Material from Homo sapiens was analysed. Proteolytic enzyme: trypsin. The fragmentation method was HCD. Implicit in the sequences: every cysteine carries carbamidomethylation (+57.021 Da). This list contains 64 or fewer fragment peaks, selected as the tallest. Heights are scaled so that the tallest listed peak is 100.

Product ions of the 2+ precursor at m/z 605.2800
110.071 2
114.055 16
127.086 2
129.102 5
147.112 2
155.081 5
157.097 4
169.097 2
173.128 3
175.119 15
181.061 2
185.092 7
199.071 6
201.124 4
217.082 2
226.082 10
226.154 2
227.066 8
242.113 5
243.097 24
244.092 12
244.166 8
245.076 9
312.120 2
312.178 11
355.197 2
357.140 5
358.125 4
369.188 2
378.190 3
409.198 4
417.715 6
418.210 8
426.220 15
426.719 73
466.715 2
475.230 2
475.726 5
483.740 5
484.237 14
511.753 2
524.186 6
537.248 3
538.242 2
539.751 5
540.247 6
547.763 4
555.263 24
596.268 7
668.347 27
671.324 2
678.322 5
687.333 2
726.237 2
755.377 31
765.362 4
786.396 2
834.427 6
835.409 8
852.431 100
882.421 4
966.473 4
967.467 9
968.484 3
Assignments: y1 (175.119), y2 (312.178), y3 (426.220), y4 (555.263), y5 (668.347), y6 (755.377), y6²⁺ (378.190), y7 (852.431), y7²⁺ (426.719), y8 (966.473), y8²⁺ (483.740), b2 (244.092), y3-NH3 (409.198), y4-H2O (537.248), y6-H2O²⁺ (369.188), y7-H2O (834.427), y7-NH3 (835.409), y7-H2O²⁺ (417.715), y7-NH3²⁺ (418.210), y8-NH3²⁺ (475.230), y9-NH3²⁺ (539.751), b2-H2O (226.082), PS-CO internal (157.097), SL-CO internal (173.128), PS internal (185.092), SL internal (201.124), PSLENH internal (678.322), imm H (110.071)
Sequence: [+43.0058]-AENPSLENHR (probable, 90%)
Modified residues: carbamylation on the N-terminus
Elemental formula: C48H76N18O19
Calculated mass: 1208.5534 Da
Mass error: -6.6 ppm
Cleavages seen: 8 of 9
Source protein: Importin subunit alpha-4 (KPNA3, O00505)
Location: 2-11
Species: Homo sapiens
Measured neutral mass: 1208.545 Da